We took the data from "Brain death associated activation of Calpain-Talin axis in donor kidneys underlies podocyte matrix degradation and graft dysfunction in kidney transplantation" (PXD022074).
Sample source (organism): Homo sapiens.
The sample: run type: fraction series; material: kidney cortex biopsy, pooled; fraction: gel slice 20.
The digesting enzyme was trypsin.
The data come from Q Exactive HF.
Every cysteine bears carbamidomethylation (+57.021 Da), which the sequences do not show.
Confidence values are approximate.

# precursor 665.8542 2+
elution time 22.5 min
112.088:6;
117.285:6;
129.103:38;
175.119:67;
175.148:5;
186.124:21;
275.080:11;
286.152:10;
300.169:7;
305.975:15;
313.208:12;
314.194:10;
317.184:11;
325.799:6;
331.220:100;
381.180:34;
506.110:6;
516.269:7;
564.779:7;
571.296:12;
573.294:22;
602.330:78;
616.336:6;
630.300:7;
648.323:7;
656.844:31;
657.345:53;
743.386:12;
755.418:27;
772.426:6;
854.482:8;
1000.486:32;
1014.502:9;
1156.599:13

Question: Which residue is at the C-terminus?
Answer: Arginine, written R.

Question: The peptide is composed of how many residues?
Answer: 12 amino acid residues.

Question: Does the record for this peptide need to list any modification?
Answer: No modification to report.

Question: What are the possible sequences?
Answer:
1. GKNCVAIAADRR, almost certain, 99%

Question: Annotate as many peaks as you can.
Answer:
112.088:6 immonium R-NH3;
117.285:6 ?;
129.103:38 ?;
175.119:67 y1;
175.148:5 ?;
186.124:21 b2;
275.080:11 internal NC;
286.152:10 ?;
300.169:7 b3;
305.975:15 ?;
313.208:12 y2-H2O;
314.194:10 y2-NH3;
317.184:11 ?;
325.799:6 ?;
331.220:100 y2;
381.180:34 ?;
506.110:6 ?;
516.269:7 y9²⁺;
564.779:7 y10-NH3²⁺;
571.296:12 y5-NH3;
573.294:22 y10²⁺;
602.330:78 ?;
616.336:6 ?;
630.300:7 b6;
648.323:7 ?;
656.844:31 p-H2O²⁺;
657.345:53 p-NH3²⁺;
743.386:12 b7;
755.418:27 y7-NH3;
772.426:6 ?;
854.482:8 y8-NH3;
1000.486:32 b10;
1014.502:9 ?;
1156.599:13 ?

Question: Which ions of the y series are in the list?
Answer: y1, y2, y9 and y10.

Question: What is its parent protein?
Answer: Proteasome subunit beta type-3 (PSMB3, P49720), residues 16 to 27.